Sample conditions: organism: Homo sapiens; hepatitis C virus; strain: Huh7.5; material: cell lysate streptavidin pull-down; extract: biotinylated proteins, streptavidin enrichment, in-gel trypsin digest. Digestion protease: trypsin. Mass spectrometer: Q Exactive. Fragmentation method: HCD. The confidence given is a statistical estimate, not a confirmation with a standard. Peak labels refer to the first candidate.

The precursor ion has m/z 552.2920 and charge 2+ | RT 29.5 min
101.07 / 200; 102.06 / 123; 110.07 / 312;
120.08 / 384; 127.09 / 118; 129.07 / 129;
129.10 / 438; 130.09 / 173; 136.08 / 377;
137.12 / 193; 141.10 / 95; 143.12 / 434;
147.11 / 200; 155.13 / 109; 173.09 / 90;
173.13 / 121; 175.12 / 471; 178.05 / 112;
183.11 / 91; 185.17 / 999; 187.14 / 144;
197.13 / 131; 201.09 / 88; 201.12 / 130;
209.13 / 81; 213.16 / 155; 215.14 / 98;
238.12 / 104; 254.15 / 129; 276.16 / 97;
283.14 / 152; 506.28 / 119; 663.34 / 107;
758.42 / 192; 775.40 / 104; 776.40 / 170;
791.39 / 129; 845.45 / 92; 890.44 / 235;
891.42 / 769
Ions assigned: 175.12 y1, 276.16 y2, 776.40 y6, 891.42 y7, 213.16 b2, 185.17 a2
Peptide matches:
1) VIDD[Carbamidomethyl]TNITR | 50%
2) something unlisted | 50%
Precursor neutral mass: 1102.569 Da